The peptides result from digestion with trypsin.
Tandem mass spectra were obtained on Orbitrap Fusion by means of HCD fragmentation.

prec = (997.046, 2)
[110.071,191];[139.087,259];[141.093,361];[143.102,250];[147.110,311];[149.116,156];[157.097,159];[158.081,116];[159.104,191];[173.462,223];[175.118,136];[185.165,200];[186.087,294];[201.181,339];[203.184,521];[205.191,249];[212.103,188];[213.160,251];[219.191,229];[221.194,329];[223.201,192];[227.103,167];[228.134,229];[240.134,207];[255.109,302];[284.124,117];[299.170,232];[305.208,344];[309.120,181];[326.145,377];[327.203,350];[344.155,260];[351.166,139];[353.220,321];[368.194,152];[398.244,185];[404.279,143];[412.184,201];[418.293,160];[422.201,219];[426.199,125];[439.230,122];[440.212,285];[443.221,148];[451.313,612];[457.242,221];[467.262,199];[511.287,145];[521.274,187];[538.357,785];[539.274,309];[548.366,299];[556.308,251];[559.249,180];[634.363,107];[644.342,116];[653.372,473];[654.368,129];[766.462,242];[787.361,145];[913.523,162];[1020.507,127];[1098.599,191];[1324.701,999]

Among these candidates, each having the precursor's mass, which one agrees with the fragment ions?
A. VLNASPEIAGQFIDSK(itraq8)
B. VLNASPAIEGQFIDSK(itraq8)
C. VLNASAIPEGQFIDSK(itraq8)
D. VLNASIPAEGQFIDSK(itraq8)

Option: C; peptide: VLNASAIPEGQFIDSK(itraq8). Count the b and y ions that match: 9 for A, 9 for B, 11 for C and 9 for D.

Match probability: 99%
Peak labels: 185.17 -> a2, 213.16 -> b2, 284.12 -> internal-PEG, 299.17 -> internal-LNA, 327.20 -> b3, 344.16 -> internal-NASA, 398.24 -> b4, 412.18 -> internal-PEGQ, 451.31 -> y1, 467.26 -> b5-H2O, 538.36 -> y2, 539.27 -> b6-NH3, 556.31 -> b6, 559.25 -> internal-PEGQF, 653.37 -> y3, 766.46 -> y4, 913.52 -> y5, 1098.60 -> y7, 1324.70 -> y9